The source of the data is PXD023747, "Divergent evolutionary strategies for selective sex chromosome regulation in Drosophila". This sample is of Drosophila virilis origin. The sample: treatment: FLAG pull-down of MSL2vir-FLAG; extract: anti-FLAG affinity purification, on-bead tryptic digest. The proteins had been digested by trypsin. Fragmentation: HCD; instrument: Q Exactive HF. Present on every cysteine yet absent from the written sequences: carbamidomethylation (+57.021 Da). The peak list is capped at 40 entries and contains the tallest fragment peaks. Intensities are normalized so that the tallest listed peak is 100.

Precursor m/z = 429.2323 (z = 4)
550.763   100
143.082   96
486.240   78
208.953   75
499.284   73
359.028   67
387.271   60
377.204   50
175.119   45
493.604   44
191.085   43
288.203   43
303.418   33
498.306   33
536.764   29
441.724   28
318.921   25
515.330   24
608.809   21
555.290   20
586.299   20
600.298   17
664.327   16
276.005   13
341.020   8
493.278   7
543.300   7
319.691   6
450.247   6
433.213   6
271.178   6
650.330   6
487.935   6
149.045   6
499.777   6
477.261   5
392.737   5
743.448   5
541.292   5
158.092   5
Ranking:
- SMPIRRDDEVQVIR (confidence 99%)
PTMs: none | Theoretical neutral mass: 1712.8992 Da | Error: +0.5 ppm | Intensity explained: 52% | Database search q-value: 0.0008 | Source protein: KOW domain-containing protein (Dvir\GJ11849, B4LD51) | Location: 46-59 | Protein's organism: Drosophila virilis | Neutral mass: 1712.900 Da | Residues the ladder does not order: S1-M2, P3-R5, R6-D8
Ions assigned: y1-NH3 at 158.092, y1 at 175.119, a2 at 191.085, y2-NH3 at 271.178, y2 at 288.203, y9(3+) at 377.204, y3 at 387.271, b8(2+) at 486.240, y4-NH3 at 498.306, y12(3+) at 499.284, y4 at 515.330, b9(2+) at 550.763, b10(2+) at 600.298, b11(2+) at 664.327, y6 at 743.448